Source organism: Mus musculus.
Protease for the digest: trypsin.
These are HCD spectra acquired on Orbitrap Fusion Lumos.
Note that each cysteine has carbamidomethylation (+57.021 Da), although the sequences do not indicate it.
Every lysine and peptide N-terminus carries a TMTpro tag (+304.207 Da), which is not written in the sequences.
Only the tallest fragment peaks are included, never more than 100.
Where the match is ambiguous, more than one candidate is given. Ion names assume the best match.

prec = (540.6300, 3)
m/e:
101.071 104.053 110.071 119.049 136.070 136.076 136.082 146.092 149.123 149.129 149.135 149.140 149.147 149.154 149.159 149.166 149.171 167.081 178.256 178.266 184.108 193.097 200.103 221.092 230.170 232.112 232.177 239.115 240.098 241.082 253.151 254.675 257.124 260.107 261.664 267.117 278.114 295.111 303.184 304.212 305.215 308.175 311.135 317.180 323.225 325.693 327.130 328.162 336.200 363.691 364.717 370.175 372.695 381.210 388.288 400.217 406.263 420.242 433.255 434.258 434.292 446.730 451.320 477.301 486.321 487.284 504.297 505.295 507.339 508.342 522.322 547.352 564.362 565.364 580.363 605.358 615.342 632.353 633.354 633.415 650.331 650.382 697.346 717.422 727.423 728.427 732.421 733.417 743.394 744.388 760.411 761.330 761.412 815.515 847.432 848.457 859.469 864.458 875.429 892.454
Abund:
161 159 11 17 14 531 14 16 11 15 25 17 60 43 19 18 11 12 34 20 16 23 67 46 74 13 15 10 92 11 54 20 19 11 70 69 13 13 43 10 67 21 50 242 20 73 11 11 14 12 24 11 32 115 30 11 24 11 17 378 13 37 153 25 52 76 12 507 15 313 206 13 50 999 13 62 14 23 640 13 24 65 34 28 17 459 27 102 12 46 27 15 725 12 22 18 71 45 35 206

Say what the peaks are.
y1+ +K = 451.320 | y2+ +G = 508.342 | y2++ = 254.675 | y3+ +G = 565.364 | y4+ +Y = 728.427 | y4++ = 364.717 | y5+ +M = 859.469 | b1+ +E = 434.258 | b2+ +A = 505.295 | b3+ +Q = 633.354 | b4+ +Q = 761.412 | b5+ +M = 892.454 | y1-NH3+ = 434.292 | y3-H2O+ = 547.352 | b2-H2O+ = 487.284 | b3-H2O+ = 615.342 | b4-H2O+ = 743.394 | b4-NH3+ = 744.388 | b5-NH3+ = 875.429 | a1+ = 406.263 | a2+ = 477.301 | a3+ = 605.358 | a4+ = 733.417 | a5+ = 864.458 | internal-YG-CO = 193.097 | internal-AQ = 200.103 | internal-YG = 221.092 | internal-QM-CO = 232.112 | internal-QQ = 257.124 | internal-QM = 260.107 | internal-MY-CO = 267.117 | internal-YGG = 278.114 | internal-MY = 295.111 | internal-AQQ = 328.162 | Q immonium = 101.071 | M immonium = 104.053 | Y immonium = 136.076 | intact tag = 305.215

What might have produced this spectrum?
EAQQMYGGK
Match probability: 0.99

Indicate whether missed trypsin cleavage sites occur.
No site was missed.

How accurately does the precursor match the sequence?
Calculated m/z 540.6284 implies an error of +2.9 ppm.